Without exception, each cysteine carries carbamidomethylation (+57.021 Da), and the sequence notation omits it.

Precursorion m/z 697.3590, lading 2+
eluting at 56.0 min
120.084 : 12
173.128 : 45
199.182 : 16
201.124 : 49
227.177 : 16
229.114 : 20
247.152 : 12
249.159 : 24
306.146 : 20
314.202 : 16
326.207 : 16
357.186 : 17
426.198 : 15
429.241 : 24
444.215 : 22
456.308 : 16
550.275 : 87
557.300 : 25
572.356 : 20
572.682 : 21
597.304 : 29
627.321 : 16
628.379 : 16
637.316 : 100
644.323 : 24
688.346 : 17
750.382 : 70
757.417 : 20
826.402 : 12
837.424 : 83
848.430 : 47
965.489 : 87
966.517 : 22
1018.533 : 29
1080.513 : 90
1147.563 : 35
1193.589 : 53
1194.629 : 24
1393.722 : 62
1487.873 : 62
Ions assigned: 550.275 [y4], 637.316 [y5 +S], 750.382 [y6 +I], 837.424 [y7 +S], 965.489 [y8 +Q], 1080.513 [y9 +D], 1193.589 [y10 +L], 597.304 [y10 2+], 201.124 [b2 +SI], 314.202 [b3 +L], 429.241 [b4 +D], 557.300 [b5 +Q], 644.323 [b6 +S], 757.417 [b7 +I], 173.128 [a2], 688.346 [prec-H2O 2+], 1393.722 [prec], 199.182 [internal-IL-CO], 227.177 [internal-IL]
Rank 1: SILDQSISPFMR
Estimated confidence: 99%
Modifications: none
Chemical formula: C61H100N16O19S
Monoisotopic mass: 1392.7071 Da
Mass error: -2.6 ppm
Intensity explained: 66%
Cleavages seen: 7 of 11
Measured neutral mass: 1392.703 Da

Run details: Digestion protease: trypsin.